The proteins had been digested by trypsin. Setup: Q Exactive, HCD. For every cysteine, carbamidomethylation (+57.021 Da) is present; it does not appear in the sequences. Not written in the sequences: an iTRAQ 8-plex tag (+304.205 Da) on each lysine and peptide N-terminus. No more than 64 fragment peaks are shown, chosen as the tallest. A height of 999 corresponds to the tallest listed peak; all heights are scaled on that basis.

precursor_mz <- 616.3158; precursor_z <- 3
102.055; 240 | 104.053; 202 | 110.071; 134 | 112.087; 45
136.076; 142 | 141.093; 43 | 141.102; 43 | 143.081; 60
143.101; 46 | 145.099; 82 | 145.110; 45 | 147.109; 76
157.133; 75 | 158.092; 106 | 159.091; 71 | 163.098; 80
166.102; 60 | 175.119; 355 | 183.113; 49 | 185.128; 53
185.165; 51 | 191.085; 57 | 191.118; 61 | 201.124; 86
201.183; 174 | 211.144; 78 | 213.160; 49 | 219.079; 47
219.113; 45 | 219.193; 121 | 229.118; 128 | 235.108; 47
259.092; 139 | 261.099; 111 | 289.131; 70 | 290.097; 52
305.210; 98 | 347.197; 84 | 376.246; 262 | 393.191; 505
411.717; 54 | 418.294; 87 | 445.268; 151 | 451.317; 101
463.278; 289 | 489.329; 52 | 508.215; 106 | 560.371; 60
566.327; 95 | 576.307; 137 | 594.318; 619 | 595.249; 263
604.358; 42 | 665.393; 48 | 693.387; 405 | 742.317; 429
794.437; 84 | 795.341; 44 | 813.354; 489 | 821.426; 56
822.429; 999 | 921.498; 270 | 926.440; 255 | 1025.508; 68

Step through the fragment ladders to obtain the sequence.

The uncharged mass of the precursor at m/z 616.3158 (3+) is 1845.926 Da.

The y ladder begins at 19.018 (water plus a proton) and is read from the C-terminus:
y1 175.119: +156.101 = R
y3 393.191: +218.072 = a gap, perhaps A + M(+15.99), or M + S
y4 508.215: +115.024 = D
y5 595.249: +87.034 = S
y6 742.317: +147.068 = F
y7 813.354: +71.037 = A
y8 926.440: +113.086 = L/I
y9 1025.508: +99.068 = V
Going from the last y ion to the whole peptide (MH+): 821.42 = a gap that this step does not resolve

The b ions, taken from the N-terminus, build up from a proton (1.007):
b1 376.246: +375.239 = A with the terminal +304.21
b2 463.278: +87.032 = S
b3 594.318: +131.040 = M
b4 693.387: +99.069 = V
b5 822.429: +129.042 = E
b6 921.498: +99.069 = V

Result: ASMVEVLAFSD[218.072 Da]R, incomplete where a mass is shown. L is written for L/I.

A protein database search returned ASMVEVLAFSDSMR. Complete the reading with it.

218.072 Da is SM, whose residues add up to 218.073.
Its calculated mass is 1845.927 Da, and the precursor gives 1845.926.

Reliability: secure
Peak annotations:
- 822.43: b5
- 594.32: b3
- 393.19: y3
- 813.35: y7
- 742.32: y6
- 693.39: b4
- 175.12: y1
- 463.28: b2
- 921.50: b6
- 595.25: y5
- 376.25: b1
- 926.44: y8
- 102.06: Imm-E
- 104.05: Imm-M
- 445.27: b2-H2O
- 576.31: b3-H2O
- 229.12: internal-VE
- 158.09: y1-NH3
- 508.22: y4
- 305.21: cleaved tag
- 566.33: a3
- 201.12: internal-VE-CO
- 794.44: a5
- 157.13: internal-LA-CO
- 289.13: y2-NH3
- 1025.51: y9
- 191.12: internal-AF-CO
- 191.09: internal-SM-CO
- 185.13: internal-LA
- 290.10: internal-SDS
- 185.17: internal-VL-CO
- 213.16: internal-VL
- 665.39: a4
- 219.08: internal-SM
- 235.11: internal-FS
- 219.11: internal-AF
- 112.09: Imm-R-NH3
- 795.34: y7-H2O